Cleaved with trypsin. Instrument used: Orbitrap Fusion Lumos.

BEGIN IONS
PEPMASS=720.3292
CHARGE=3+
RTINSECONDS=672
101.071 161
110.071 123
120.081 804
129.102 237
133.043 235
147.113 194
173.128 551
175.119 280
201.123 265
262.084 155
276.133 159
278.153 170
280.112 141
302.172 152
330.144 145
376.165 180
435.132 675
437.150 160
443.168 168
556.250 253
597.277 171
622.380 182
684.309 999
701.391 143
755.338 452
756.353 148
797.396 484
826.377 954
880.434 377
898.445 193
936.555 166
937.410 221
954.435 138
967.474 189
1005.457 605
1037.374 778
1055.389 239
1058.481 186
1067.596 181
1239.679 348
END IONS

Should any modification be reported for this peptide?
The answer is yes: carbamidomethylation on C9.

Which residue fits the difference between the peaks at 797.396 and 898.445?
The separation is 101.049, consistent with threonine (T) at residue mass 101.048.

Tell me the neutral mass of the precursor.
2157.966 Da, the result of (m/z minus 1.00728) times 3.

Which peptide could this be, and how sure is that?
{"SSMHLQLTC[Carbamidomethyl]FQAASSTMMK": "99%"}

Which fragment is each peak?
101.071 -> imm(Q) | 110.071 -> imm(H) | 120.081 -> imm(F) | 129.102 -> y1-H2O | 133.043 -> imm(C(cam)) | 147.113 -> y1 | 262.084 -> int(TC[Carbamidomethyl]) | 276.133 -> int(FQ) | 278.153 -> y2 | 443.168 -> b4 | 556.250 -> b5 | 597.277 -> y5 | 684.309 -> b6 | 755.338 -> y7 | 797.396 -> b7 | 826.377 -> y8 | 880.434 -> b8-H2O | 898.445 -> b8 | 937.410 -> y9-NH3 | 954.435 -> y9 | 1058.481 -> b9

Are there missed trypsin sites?
No missed sites.

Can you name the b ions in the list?
b4, b5, b6, b7, b8 and b9.